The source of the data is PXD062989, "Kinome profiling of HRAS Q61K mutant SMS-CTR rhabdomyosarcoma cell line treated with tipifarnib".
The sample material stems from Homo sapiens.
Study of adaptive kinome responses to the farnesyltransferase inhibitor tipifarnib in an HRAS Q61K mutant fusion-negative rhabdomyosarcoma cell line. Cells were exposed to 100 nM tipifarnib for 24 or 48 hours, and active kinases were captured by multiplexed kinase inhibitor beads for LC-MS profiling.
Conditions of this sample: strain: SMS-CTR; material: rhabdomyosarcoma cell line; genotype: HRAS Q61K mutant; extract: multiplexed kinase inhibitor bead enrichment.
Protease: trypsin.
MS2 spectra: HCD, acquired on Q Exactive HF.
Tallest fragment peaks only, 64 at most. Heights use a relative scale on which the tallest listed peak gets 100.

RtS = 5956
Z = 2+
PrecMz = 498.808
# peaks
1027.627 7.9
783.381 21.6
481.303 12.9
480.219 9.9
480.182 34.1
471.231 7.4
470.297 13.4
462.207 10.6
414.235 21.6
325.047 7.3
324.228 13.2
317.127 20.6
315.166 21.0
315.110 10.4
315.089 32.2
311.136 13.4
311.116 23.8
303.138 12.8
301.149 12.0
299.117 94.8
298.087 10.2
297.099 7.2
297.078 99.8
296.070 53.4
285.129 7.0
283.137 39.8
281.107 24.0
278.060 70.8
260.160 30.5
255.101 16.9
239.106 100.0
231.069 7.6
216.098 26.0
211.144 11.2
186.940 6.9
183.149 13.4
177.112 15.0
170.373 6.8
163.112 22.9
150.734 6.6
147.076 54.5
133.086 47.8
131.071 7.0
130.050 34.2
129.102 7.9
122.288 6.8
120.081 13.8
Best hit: SQVVIPILQ, probability 0.99
Mods: none
Chemical formula: C46H81N11O13
Calculated monoisotopic mass: 995.6015 Da
Bond coverage: 6 of 8
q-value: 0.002
Organism: Homo sapiens
Measured neutral mass: 995.601 Da
Peptide ends: one end was not made by the enzyme
Labelled peaks: y(1)-NH3 (130.050), y(1) (147.076), b(2) (216.098), y(2) (260.160), b(3) (315.166), b(4) (414.235), y(4) (470.297)